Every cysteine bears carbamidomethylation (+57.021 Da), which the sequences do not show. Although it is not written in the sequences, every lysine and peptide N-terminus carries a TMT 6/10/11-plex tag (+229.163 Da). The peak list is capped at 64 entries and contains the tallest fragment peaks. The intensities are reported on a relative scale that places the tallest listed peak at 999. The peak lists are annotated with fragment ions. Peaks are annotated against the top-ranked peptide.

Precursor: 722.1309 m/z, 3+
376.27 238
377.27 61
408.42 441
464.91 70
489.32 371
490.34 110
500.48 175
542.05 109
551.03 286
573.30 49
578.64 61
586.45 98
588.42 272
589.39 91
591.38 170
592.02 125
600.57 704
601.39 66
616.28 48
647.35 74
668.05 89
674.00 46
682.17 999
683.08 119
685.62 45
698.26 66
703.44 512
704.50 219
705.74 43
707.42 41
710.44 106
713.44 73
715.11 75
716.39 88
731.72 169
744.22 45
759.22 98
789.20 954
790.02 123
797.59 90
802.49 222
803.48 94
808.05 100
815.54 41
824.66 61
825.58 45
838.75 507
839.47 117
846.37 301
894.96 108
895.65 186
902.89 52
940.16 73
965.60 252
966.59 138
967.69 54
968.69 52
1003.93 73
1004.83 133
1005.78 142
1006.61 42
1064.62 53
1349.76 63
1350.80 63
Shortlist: none found

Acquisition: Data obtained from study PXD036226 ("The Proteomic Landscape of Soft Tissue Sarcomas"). Species: Homo sapiens. Conditions of this sample: material: formalin-fixed paraffin-embedded tumour tissue; clinical group: soft tissue sarcoma; mixed: 10 sarcoma patient samples plus pooled reference; fraction: high-pH fraction 04. Enzymatic digestion was performed using trypsin. Instrument = Orbitrap Fusion Lumos; fragmentation = CID. Fragments were measured at unit resolution, so match them within 0.5 m/z.